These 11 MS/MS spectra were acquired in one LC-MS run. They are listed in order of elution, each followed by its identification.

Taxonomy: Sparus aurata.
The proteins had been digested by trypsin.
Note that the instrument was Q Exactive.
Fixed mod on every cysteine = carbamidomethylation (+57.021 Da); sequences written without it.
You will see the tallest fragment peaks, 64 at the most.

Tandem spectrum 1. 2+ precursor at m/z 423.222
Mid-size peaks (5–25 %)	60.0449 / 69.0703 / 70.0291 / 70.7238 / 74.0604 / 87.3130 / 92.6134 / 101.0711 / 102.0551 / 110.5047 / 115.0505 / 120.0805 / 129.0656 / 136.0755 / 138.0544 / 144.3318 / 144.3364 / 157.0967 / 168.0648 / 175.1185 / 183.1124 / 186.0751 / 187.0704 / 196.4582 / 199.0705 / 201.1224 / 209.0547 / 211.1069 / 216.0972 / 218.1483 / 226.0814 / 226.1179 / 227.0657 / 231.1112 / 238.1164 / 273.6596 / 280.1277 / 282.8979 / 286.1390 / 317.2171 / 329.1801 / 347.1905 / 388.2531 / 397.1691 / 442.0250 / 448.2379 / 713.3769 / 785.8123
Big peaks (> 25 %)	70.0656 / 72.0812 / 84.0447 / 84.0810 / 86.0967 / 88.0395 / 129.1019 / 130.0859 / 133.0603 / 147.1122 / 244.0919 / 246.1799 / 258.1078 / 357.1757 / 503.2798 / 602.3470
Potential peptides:
1. DQVDAAVK, very high, 99%
Molecular formula: C35H60N10O14
Theoretical neutral mass: 844.4290 Da
Bond coverage: 6 of 7
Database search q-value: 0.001
Order not fixed by the main ion series: D1-Q2
Peak annotations:
72.0812	immonium V
147.1122	y1+
244.0919	b2+
129.1019	y1-H2O+
88.0395	a1+
84.0810	immonium K-NH3
503.2798	y5+
84.0447	immonium Q-NH3
602.3470	y6+
258.1078	int. DAA
130.0859	y1-NH3+
357.1757	int. VDAA
246.1799	y2+
227.0657	b2-NH3+
226.0814	b2-H2O+
317.2171	y3+
388.2531	y4+
286.1390	int. VDA
713.3769	y7-NH3+
216.0972	a2+
101.0711	immonium Q

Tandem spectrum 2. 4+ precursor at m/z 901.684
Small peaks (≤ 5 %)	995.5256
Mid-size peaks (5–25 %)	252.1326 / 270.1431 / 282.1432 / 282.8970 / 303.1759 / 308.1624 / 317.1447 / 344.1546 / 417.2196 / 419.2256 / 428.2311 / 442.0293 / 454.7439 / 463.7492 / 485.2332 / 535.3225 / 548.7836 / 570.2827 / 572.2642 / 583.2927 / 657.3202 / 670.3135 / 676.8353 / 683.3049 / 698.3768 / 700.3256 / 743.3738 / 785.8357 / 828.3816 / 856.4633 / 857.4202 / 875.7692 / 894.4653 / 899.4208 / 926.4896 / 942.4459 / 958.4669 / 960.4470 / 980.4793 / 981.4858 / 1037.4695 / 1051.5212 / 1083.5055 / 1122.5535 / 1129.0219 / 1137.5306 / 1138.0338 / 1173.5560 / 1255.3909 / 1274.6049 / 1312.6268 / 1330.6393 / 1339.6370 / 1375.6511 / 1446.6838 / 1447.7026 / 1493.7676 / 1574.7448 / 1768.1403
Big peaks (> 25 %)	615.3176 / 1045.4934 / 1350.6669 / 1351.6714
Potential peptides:
1. EVKPVSSQASTSEPATSQSQQATTQSTNQPTNQR, high, 90%
Molecular formula: C144H239N47O61
Theoretical neutral mass: 3602.7045 Da
Bond coverage: 15 of 33
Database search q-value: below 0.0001
Order not fixed by the main ion series: E1-Q8, S10-E13, P14-Q20, P30-T31, Q33-R34
Peak annotations:
615.3176	y5+
1045.4934	y9+
1330.6393	b13+
1138.0338	y21++ 13C
743.3738	y6+
1375.6511	y12+
1274.6049	y11+
958.4669	y8+
303.1759	y2+
857.4202	y7+
1173.5560	y10+
270.1431	int. PAT
485.2332	int. PATSQ
1312.6268	b13-H2O+
1137.5306	y21++
417.2196	y3+
1129.0219	y21-NH3++
308.1624	y5++
535.3225	b5-H2O+
454.7439	b9-H2O++
899.4208	b18-NH3++
428.2311	b8++
419.2256	b8-H2O++
463.7492	b9++
570.2827	int. PVSSQA
1574.7448	y14+
1446.6838	y13+
344.1546	int. QSQ
252.1326	int. PAT-H2O
572.2642	int. PATSQS
926.4896	b9+
942.4459	b19-H2O++
548.7836	b11-H2O++
317.1447	int. TSQ

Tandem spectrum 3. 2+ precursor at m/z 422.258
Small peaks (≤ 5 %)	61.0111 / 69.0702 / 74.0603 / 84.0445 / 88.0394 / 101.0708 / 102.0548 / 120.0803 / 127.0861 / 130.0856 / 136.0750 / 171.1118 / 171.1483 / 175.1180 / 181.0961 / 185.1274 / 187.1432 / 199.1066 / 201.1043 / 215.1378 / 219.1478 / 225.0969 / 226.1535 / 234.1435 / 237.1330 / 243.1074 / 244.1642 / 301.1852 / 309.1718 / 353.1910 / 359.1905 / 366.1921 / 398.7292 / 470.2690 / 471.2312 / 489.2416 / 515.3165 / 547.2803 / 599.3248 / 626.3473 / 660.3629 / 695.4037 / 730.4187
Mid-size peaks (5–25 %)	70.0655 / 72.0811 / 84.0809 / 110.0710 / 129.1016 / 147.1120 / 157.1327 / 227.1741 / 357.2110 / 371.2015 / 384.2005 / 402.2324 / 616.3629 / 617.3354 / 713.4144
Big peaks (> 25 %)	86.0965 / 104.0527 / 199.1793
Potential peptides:
1. LIFVHSK, very high, 99%
Molecular formula: C41H66N10O9
Theoretical neutral mass: 842.5014 Da
Bond coverage: 6 of 6
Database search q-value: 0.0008
Order not fixed by the main ion series: none
Peak annotations:
86.0965	immonium L/I
199.1793	a2+
617.3354	y5+
110.0710	immonium H
371.2015	y3+
129.1016	y1-H2O+
384.2005	int. FVH
84.0809	immonium K-NH3
72.0811	immonium V
227.1741	b2+
147.1120	y1+
225.0969	int. HS
353.1910	y3-H2O+
120.0803	immonium F
130.0856	y1-NH3+
470.2690	y4+
234.1435	y2+
730.4187	y6+
471.2312	int. FVHS
599.3248	y5-H2O+
237.1330	int. VH
309.1718	y5++
Further peaks fit a co-eluting peptide: MPTITGPK (2+, m/z 422.73): y2+ 244.1642, y3+ 301.1852, y4+ 402.2324, y5+ 515.3165, y6+ 616.3629, y7+ 713.4144

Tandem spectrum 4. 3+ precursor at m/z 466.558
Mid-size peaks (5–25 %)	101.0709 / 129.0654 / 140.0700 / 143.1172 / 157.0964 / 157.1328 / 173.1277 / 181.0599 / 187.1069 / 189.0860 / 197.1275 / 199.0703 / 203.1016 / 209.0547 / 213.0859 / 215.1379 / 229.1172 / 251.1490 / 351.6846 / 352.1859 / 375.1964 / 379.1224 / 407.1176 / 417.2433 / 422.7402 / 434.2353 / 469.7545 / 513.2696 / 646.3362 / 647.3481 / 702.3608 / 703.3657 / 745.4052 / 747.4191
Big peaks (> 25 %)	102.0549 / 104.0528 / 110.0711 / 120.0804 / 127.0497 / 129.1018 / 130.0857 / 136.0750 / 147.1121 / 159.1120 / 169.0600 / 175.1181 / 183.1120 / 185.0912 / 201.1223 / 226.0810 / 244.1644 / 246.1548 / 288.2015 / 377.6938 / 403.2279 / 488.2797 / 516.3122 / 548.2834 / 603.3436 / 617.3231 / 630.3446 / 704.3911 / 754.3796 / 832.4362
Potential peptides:
1. ENESALHEIEAR, very high, 99%
Molecular formula: C57H92N18O23
Theoretical neutral mass: 1396.6583 Da
Bond coverage: 9 of 11
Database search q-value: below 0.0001
Order not fixed by the main ion series: E1-E3
Peak annotations:
110.0711	immonium H
102.0549	a1+
377.6938	y6++
175.1181	y1+
617.3231	y5+
246.1548	y2+
754.3796	y6+
226.0810	b2-H2O+
488.2797	y4+
513.2696	y9++
434.2353	y7++
469.7545	y8++
375.1964	y3+

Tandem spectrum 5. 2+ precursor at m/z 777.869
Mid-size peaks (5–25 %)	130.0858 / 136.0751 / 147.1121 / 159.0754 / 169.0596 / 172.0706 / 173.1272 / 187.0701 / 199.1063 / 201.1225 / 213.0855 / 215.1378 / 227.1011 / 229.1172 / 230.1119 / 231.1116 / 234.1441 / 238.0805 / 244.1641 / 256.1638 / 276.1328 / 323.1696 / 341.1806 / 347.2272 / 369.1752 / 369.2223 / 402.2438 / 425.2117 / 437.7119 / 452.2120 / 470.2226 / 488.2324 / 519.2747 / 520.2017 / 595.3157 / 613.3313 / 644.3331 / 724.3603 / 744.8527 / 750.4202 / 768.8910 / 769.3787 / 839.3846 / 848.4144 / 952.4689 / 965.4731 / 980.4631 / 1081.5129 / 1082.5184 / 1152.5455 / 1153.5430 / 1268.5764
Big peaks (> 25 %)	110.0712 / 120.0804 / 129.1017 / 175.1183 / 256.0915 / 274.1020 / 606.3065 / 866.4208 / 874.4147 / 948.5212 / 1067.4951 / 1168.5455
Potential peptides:
1. EGSLTSNPYSGDLSK, very high, 99%
Molecular formula: C65H103N17O27
Theoretical neutral mass: 1553.7209 Da
Bond coverage: 11 of 14
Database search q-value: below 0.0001
Order not fixed by the main ion series: E1-G2, P8-Y9, G11-D12
Peak annotations:
866.4208	y8+
129.1017	y1-H2O+
1067.4951	y10+
274.1020	b3+
1168.5455	y11+
606.3065	y6+
256.0915	b3-H2O+
980.4631	y9+
470.2226	b5-H2O+
147.1121	y1+
229.1172	int. DL
136.0751	immonium Y
201.1225	int. SL
519.2747	y5+
234.1441	y2+
130.0858	y1-NH3+
520.2017	int. PYSGD
347.2272	y3+
173.1272	int. SL-CO
187.0701	b2+
488.2324	b5+
369.1752	b4-H2O+
159.0754	a2+
169.0596	b2-H2O+
215.1378	int. LT
848.4144	y8-H2O+

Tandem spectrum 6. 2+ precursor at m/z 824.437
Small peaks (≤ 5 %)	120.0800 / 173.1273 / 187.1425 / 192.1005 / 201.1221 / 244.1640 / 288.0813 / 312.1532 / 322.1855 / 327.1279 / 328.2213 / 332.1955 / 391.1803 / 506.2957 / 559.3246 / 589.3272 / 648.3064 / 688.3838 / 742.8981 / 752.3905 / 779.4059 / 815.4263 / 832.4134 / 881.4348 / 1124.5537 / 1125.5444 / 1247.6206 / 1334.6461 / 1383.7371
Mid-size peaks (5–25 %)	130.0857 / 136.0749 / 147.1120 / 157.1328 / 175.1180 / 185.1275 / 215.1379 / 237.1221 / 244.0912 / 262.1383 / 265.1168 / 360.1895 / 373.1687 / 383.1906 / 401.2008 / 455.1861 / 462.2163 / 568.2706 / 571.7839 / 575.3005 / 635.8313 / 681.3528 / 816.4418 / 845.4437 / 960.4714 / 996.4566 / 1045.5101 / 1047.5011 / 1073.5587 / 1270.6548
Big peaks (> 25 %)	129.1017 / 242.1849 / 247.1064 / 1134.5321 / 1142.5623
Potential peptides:
1. YTLKPNDQILAEDK, very high, 99%
Molecular formula: C73H118N18O25
Theoretical neutral mass: 1646.8516 Da
Bond coverage: 12 of 13
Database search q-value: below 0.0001
Order not fixed by the main ion series: N6-D7
Peak annotations:
1142.5623	y10+
129.1017	y1-H2O+
242.1849	int. LK
247.1064	b2-H2O+
360.1895	b3-H2O+
262.1383	y2+
265.1168	b2+
575.3005	y5+
147.1120	y1+
635.8313	y11++
462.2163	y4+
185.1275	int. LA
136.0749	immonium Y
237.1221	a2+
157.1328	int. LA-CO
568.2706	int. PNDQI
455.1861	int. PNDQ
130.0857	y1-NH3+
681.3528	int. PNDQIL
960.4714	b8+
1270.6548	y11+
1073.5587	b9+
373.1687	y3-H2O+
215.1379	int. TL
571.7839	y10++
816.4418	y7+
1045.5101	y9+
244.0912	int. DQ
187.1425	int. TL-CO
1125.5444	y10-NH3+
391.1803	y3+
327.1279	int. PND
742.8981	y13++
815.4263	precursor-H2O++
688.3838	y6+
1124.5537	y10-H2O+
1383.7371	y12+
506.2957	b4+
832.4134	b7+

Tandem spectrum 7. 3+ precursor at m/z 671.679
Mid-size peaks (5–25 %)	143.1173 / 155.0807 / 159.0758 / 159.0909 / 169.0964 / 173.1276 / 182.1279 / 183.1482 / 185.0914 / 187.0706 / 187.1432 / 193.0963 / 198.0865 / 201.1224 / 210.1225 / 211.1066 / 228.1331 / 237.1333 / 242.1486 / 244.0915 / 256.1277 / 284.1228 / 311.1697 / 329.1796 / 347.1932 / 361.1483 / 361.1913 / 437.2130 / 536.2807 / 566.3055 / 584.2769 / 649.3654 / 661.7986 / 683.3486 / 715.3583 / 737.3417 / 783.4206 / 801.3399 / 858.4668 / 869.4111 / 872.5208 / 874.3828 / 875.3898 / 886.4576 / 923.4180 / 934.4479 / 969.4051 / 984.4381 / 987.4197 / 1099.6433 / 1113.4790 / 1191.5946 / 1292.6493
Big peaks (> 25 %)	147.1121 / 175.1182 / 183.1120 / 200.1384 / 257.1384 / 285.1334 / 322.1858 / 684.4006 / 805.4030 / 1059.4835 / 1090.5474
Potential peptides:
1. HFVISHTTGFSDPAIVER, high, 90%
Molecular formula: C91H137N25O27
Theoretical neutral mass: 2012.0116 Da
Bond coverage: 8 of 17
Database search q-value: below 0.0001
Order not fixed by the main ion series: H1-F2, V3-S5, G9-F10, S11-D12, P13-E17
Peak annotations:
684.4006	y6+
285.1334	b2+
175.1182	y1+
257.1384	a2+
1090.5474	y10+
284.1228	int. DPA
1191.5946	y11+
886.4576	y8+
715.3583	y13++
566.3055	b5-H2O+
361.1913	b6++
1292.6493	y12+

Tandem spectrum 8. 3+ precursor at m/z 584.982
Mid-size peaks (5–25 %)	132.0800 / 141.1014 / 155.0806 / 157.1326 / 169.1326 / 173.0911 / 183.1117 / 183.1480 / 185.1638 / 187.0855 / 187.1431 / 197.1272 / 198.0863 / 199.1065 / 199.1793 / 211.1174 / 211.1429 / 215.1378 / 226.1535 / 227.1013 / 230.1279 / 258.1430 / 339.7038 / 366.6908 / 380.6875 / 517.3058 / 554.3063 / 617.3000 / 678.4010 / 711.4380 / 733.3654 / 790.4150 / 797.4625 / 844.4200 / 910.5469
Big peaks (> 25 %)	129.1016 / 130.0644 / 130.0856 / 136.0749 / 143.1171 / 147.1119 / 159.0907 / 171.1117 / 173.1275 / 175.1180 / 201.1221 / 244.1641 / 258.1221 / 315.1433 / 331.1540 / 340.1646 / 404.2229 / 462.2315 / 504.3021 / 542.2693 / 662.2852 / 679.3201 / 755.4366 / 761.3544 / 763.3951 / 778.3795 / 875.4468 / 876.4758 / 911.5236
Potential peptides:
1. QVEHANVVLSTLWEK, high, 90%
Molecular formula: C79H125N21O24
Theoretical neutral mass: 1751.9206 Da
Bond coverage: 5 of 14
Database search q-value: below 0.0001
Order not fixed by the main ion series: Q1-V7, S10-L12, W13-E14
Peak annotations:
129.1016	y1-H2O+
147.1119	y1+
159.0907	immonium W
876.4758	y7+
763.3951	y6+
130.0856	y1-NH3+
331.1540	b6-H2O++
662.2852	b6-NH3+
778.3795	b7+
761.3544	b7-NH3+
462.2315	y3+
258.1430	y2-H2O+
380.6875	b7-H2O++

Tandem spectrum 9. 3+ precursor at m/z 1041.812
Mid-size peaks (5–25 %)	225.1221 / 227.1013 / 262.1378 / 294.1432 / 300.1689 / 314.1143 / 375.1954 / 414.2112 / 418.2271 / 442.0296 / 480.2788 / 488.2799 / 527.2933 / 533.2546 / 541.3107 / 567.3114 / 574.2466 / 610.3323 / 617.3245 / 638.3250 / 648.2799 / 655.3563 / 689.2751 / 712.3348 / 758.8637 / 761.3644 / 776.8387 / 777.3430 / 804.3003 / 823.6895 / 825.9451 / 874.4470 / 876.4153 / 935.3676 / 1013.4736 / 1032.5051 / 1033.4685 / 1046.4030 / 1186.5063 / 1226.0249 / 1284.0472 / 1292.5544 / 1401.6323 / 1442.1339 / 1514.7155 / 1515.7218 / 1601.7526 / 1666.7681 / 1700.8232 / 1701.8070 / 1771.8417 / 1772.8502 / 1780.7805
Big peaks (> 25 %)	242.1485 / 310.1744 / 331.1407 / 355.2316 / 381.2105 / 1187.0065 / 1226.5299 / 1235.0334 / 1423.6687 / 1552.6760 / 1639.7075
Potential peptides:
1. IQLWNPPYTDDDNQPGQQHMQELAER, high, 90%
Molecular formula: C134H199N39O46S
Theoretical neutral mass: 3122.4152 Da
Bond coverage: 12 of 25
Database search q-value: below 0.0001
Order not fixed by the main ion series: I1-Q2, P7-D11, D12-Q14, P15-Q18, M20-Q21, A24-R26
Peak annotations:
1235.0334	y21++
242.1485	b2+
355.2316	b3+
1423.6687	y12+
1187.0065	y20++ 13C
1226.5299	y21-NH3++
1186.5063	y20++
712.3348	y12++
488.2799	y4+
225.1221	b2-NH3+
1013.4736	y8+
638.3250	b5-NH3+
541.3107	b4+
655.3563	b5+
414.2112	int. LWN
876.4153	y7+
689.2751	int. PPYTDD
1226.0249	y21-H2O++
375.1954	y3+
617.3245	y5+
1780.7805	y15+
574.2466	int. PPYTD
1401.6323	b24-H2O++
Further peaks fit a co-eluting peptide: MGQDLTNEERNLLSVAYK (2+, m/z 1041.02): y2+ 310.1744, y3+ 381.2105, y4+ 480.2788, y5+ 567.3114, b13+ 1514.7155, b14+ 1601.7526, b15+ 1700.8232, b16+ 1771.8417

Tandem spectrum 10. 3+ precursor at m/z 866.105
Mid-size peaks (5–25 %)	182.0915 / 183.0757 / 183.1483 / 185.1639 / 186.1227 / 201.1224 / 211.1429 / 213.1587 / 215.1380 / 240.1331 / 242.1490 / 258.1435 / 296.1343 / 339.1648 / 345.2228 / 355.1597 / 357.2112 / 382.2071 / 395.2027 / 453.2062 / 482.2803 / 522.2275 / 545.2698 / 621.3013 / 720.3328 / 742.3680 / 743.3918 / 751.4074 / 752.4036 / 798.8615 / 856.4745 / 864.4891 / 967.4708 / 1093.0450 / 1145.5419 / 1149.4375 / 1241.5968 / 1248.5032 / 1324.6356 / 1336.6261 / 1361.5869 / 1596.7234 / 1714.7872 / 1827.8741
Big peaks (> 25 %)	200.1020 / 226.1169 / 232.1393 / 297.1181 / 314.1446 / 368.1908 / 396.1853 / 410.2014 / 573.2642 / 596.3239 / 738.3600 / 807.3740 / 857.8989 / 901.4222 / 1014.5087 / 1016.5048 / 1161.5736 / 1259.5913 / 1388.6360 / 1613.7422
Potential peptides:
1. QANVGSLVLTPQENECLFNHLGR, very high, 99%
Molecular formula: C111H178N34O36S
Theoretical neutral mass: 2595.2864 Da
Bond coverage: 15 of 22
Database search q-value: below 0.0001
Order not fixed by the main ion series: Q1-A2, V4-V8, P11-Q12, G22-R23
Peak annotations:
807.3740	y13++
1613.7422	y13+
297.1181	b3-NH3+
200.1020	b2+
857.8989	y14++
314.1446	b3+
1016.5048	y8+
232.1393	y2+
1388.6360	y11+
1259.5913	y10+
396.1853	b4-NH3+
596.3239	y5+
226.1169	int. PQ
1714.7872	y14+
201.1224	int. SL
482.2803	y4+
183.0757	b2-NH3+
856.4745	y7+
743.3918	y6+
240.1331	int. GSL-H2O
798.8615	y13-NH3++
357.2112	int. VGSL
258.1435	int. GSL
296.1343	b3-H2O+
453.2062	b5-NH3+
1145.5419	y9+
182.0915	b2-H2O+
213.1587	int. LV
864.4891	b9-H2O+
345.2228	y3+
185.1639	int. LV-CO
751.4074	b8-H2O+
395.2027	b4-H2O+
1827.8741	y15+
215.1380	int. LT
355.1597	int. PQE
1596.7234	y13-NH3+

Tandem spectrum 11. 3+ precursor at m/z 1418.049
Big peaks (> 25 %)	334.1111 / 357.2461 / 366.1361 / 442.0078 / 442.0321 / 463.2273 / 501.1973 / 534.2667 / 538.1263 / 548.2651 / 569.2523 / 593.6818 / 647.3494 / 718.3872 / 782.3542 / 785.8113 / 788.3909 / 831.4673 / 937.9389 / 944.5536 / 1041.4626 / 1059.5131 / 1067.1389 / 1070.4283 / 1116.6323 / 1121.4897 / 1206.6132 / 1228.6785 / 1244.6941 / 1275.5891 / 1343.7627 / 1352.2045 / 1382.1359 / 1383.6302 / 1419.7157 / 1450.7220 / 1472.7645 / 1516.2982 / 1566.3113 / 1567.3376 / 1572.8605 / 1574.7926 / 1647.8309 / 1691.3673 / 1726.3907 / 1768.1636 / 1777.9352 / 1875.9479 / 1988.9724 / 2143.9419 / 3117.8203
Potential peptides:
1. ATTTYGLKPHDIFEANDLFENGNMTQVQTALLALANMAK, high, 90%
Molecular formula: C187H295N49O60S2
Theoretical neutral mass: 4251.0980 Da
Bond coverage: 12 of 38
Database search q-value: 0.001
Order not fixed by the main ion series: A1-E14, A15-D17, L18-M24, T25-Q26, T29-A30, N36-K39
Peak annotations:
1116.6323	y11+
1244.6941	y12+
718.3872	y7+
647.3494	y6+
534.2667	y5+
1343.7627	y13+
944.5536	y9+
463.2273	y4+
831.4673	y8+
1059.5131	b19-NH3++
1572.8605	y15+
1574.7926	b14+
1382.1359	b25-H2O++
937.9389	b17++